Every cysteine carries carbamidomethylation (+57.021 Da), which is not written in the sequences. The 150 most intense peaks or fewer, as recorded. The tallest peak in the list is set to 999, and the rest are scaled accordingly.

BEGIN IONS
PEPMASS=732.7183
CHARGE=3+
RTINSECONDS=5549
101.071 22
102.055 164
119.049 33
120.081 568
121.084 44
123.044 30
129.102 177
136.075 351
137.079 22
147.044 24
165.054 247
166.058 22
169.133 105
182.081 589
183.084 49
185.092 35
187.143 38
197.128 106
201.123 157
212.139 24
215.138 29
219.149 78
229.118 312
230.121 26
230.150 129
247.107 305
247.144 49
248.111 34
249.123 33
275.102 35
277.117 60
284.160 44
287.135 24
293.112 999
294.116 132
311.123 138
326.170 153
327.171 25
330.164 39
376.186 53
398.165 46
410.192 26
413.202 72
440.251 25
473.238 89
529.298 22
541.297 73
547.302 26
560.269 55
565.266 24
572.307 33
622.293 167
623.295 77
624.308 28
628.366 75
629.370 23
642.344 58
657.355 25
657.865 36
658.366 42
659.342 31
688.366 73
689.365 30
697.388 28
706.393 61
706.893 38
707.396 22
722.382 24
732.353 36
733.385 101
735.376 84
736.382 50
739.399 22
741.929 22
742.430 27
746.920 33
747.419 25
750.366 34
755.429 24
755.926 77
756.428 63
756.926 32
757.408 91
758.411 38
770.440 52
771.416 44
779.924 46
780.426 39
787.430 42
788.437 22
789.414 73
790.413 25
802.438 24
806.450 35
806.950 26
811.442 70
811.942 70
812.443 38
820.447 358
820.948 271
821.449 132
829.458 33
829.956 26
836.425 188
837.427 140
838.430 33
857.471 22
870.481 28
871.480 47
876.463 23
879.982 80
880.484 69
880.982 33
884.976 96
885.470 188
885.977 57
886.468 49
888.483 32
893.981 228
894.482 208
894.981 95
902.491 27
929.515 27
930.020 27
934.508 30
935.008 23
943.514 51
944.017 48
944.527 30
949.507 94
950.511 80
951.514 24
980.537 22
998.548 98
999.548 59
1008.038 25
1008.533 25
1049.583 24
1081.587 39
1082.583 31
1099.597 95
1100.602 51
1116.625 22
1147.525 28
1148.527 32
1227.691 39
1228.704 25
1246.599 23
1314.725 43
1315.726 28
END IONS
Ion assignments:
| m/z | ion |
|---|---|
| 182.08 | y1 +Y |
| 311.12 | y2 +E |
| 410.19 | y3 +V |
| 229.12 | b2 +VE |
| 330.16 | b3 +T |
| 628.37 | b6 +KGL |
| 757.41 | b7 +E |
| 885.47 | b8 +Q |
| 998.55 | b9 +L |
| 1099.60 | b10 +T |
| 1227.69 | b11 +K |
| 1314.73 | b12 +S |
| 657.87 | b12^2+ |
| 706.39 | b13^2+ +P |
| 755.93 | b14^2+ +V |
| 820.45 | b15^2+ +E |
| 893.98 | b16^2+ +F |
| 943.51 | b17^2+ +V |
| 1008.04 | b18^2+ +E |
| 293.11 | y2-H2O |
| 440.25 | b4-H2O |
| 739.40 | b7-H2O |
| 980.54 | b9-H2O |
| 1081.59 | b10-H2O |
| 541.30 | b10-H2O^2+ |
| 697.39 | b13-H2O^2+ |
| 746.92 | b14-H2O^2+ |
| 811.44 | b15-H2O^2+ |
| 884.98 | b16-H2O^2+ |
| 934.51 | b17-H2O^2+ |
| 201.12 | a2 |
| 857.47 | a8 |
| 169.13 | internal-PV-CO |
| 185.09 | internal-SP |
| 187.14 | internal-LT-CO |
| 197.13 | internal-PV |
| 212.14 | internal-TK-H2O |
| 215.14 | internal-LT |
| 219.15 | internal-FV-CO |
| 230.15 | internal-TK |
| 247.14 | internal-FV |
| 249.12 | internal-EF-CO |
| 277.12 | internal-EF |
| 284.16 | internal-SPV |
| 326.17 | internal-PVE |
| 376.19 | internal-VEF |
| 413.20 | internal-SPVE |
| 473.24 | internal-PVEF |
| 572.31 | internal-PVEFV |
| 101.07 | Imm-Q |
| 102.06 | Imm-E |
| 120.08 | Imm-F |
| 136.08 | Imm-Y |
| 121.08 | Imm-F isotope |
| 137.08 | Imm-Y isotope |
| 183.08 | y1 isotope |
| 230.12 | b2 isotope |
| 294.12 | y2-H2O isotope |
| 327.17 | internal-PVE isotope |
| 629.37 | b6 isotope |
| 658.37 | b12^2+ isotope |
| 706.89 | b13^2+ isotope |
| 707.40 | b13^2+ 2nd isotope |
| 747.42 | b14-H2O^2+ isotope |
| 756.43 | b14^2+ isotope |
| 756.93 | b14^2+ 2nd isotope |
| 758.41 | b7 isotope |
| 811.94 | b15-H2O^2+ isotope |
| 812.44 | b15-H2O^2+ 2nd isotope |
| 820.95 | b15^2+ isotope |
| 821.45 | b15^2+ 2nd isotope |
| 886.47 | b8 isotope |
| 894.48 | b16^2+ isotope |
| 894.98 | b16^2+ 2nd isotope |
| 935.01 | b17-H2O^2+ isotope |
| 944.02 | b17^2+ isotope |
| 944.53 | b17^2+ 2nd isotope |
| 999.55 | b9 isotope |
| 1008.53 | b18^2+ isotope |
| 1082.58 | b10-H2O isotope |
| 1100.60 | b10 isotope |
| 1228.70 | b11 isotope |
| 1315.73 | b12 isotope |
Proposed peptides:
- VETKGLEQLTKSPVEFVEY, very strong, 99%
Calculated mass: 2195.1362 Da; Precursor mass error: -1.4 ppm; Intensity explained: 69%; Bond coverage: 15 of 18; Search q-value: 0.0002; From protein: 1-phosphatidylinositol 4,5-bisphosphate phosphodiesterase beta-1 (PLCB1, Q9NQ66); Organism: Homo sapiens

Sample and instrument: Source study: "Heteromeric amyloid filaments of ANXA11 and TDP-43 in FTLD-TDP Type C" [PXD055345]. Species of origin: Homo sapiens. Sample conditions: material: prefrontal cortex, sarkosyl-insoluble filament extract; clinical group: FTLD-TDP type C; extract: sarkosyl-insoluble, chymotrypsin digest; fraction: 4. Digest: chymotrypsin. Fragmentation: HCD; instrument: Q Exactive Plus.